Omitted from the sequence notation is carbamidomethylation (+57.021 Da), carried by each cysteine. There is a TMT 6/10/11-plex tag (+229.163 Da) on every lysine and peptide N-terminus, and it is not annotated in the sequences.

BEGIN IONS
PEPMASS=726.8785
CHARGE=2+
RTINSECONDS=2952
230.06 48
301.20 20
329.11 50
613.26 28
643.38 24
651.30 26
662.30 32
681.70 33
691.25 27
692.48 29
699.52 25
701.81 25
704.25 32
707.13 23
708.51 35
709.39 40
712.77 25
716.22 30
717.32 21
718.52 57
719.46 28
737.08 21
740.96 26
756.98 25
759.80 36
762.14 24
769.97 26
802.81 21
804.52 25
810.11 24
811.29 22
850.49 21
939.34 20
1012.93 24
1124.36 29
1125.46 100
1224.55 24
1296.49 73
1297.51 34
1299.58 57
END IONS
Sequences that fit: {"VWQCNCK": 0.70, "something unlisted": 0.30}
Peak assignments: 329.11 -> b_1 | 1124.36 -> y_6 | 643.38 -> b_3 | 301.20 -> a_1

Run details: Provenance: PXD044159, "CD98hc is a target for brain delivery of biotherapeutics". The material is from Homo sapiens. The digestion used trypsin. Recorded with CID fragmentation (instrument: Orbitrap Fusion). Fragment masses are of low resolution, good to about 0.5 m/z.